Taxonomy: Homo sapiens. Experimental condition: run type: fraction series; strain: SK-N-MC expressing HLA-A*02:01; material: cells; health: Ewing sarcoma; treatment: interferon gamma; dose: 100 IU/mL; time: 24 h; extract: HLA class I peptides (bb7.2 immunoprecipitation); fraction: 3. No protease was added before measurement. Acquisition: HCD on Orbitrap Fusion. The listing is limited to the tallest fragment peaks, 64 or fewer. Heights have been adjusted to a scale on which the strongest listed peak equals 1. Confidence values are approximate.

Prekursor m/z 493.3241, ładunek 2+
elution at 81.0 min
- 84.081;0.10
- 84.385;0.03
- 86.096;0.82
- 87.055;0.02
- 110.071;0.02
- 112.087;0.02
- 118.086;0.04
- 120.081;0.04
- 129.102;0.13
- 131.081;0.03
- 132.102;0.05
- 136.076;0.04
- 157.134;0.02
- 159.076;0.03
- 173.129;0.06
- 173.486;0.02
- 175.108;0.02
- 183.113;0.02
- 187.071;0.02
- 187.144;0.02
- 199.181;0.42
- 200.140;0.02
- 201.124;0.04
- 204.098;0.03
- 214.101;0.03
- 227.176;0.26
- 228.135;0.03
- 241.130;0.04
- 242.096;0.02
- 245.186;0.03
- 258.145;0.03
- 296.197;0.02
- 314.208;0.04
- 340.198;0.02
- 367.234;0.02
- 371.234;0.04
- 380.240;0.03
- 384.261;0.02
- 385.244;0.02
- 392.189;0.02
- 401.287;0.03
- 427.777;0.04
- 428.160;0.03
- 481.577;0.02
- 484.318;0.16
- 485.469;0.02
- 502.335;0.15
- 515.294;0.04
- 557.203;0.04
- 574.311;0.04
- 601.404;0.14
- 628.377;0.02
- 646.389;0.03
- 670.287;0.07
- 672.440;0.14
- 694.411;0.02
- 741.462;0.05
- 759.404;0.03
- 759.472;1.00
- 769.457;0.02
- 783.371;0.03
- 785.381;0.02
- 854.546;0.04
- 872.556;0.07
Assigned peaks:
y1	132.102
y2	245.186
y3	401.287
y4	502.335
y5	601.404
y6	672.440
y7	759.472
y7 2+	380.240
y8	872.556
b2	227.176
b3	314.208
b4	385.244
b5	484.318
b7	741.462
b7 2+	371.234
b8	854.546
b8 2+	427.777
y3-NH3	384.261
b3-H2O	296.197
b4-H2O	367.234
a2	199.181
SA-CO internal	131.081
SA internal	159.076
LS-CO internal	173.129
LS-H2O internal	183.113
LS internal	201.124
SAV internal	258.145
L/I immonium	86.096
R-NH3 immonium	112.087
Possible peptides:
- LLSAVTRLL (99%)
Precursor mass error: +0.5 ppm
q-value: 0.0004